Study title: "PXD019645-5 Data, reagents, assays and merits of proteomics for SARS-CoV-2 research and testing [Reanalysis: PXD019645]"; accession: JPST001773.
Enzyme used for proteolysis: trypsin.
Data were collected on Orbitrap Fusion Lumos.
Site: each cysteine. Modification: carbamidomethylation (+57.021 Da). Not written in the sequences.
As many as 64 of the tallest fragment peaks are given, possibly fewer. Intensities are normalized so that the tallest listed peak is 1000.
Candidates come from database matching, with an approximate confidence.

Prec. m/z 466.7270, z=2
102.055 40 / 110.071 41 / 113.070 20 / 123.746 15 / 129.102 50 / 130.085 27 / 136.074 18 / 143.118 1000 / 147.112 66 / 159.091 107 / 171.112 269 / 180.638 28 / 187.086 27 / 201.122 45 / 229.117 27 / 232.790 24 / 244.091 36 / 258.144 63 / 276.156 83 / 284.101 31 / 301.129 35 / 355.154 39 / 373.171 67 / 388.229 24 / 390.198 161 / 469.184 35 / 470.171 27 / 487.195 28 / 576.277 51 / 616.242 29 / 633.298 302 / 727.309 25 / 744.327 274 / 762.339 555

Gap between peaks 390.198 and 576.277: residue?
The interval measures 186.079 and matches tryptophan (W), residue mass 186.079.

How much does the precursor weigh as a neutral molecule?
From (m/z − 1.00728) × 2 we get 931.439 Da.

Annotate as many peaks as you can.
y1 +K 147.112; y2 +E 276.156; y3 +N 390.198; y4 +W 576.277; y5 +G 633.298; y6 +E 762.339; b2 +AV 171.112; y1-H2O 129.102; y1-NH3 130.085; y2-H2O 258.144; y3-NH3 373.171; y6-H2O 744.327; a2 143.118; VE-CO internal 201.122; VE internal 229.117; NE internal 244.091; WN internal 301.129; EGWN internal 487.195; immonium E 102.055; immonium W 159.091

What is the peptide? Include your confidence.
AVEGWNEK
Posterior probability: 99%
Not ruled out: none

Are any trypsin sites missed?
No missed cleavages.